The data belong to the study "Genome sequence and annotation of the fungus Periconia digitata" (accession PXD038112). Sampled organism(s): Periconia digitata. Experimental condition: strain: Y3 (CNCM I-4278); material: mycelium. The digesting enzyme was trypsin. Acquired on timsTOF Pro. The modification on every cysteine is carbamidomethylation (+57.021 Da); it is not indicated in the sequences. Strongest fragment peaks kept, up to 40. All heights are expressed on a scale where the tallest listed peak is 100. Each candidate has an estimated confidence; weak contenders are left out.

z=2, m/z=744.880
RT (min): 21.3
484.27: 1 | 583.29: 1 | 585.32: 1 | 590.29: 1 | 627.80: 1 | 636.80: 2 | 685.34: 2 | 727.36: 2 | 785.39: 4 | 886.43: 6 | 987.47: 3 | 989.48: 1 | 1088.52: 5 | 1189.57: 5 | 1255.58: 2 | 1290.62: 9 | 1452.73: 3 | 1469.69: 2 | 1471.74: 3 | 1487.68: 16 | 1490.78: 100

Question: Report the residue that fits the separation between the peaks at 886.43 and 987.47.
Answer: The difference is 101.04, which corresponds to threonine (T), residue mass 101.05.

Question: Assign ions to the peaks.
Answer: y5 at 583.29 | y7 at 785.39 | y8 at 886.43 | y9 at 987.47 | y10 at 1088.52 | y11 at 1189.57 | y12 at 1290.62 | y12-18^2 at 636.80 | b5-18 at 484.27 | b6-18 at 585.32

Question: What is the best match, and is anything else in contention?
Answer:
#1 VVTTTTTTTFSMAK	very high, 99%

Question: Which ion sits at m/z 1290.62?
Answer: m/z 1290.62 is assigned as y12, that is, the last 12 residues (TTTTTTTFSMAK), charge 1+.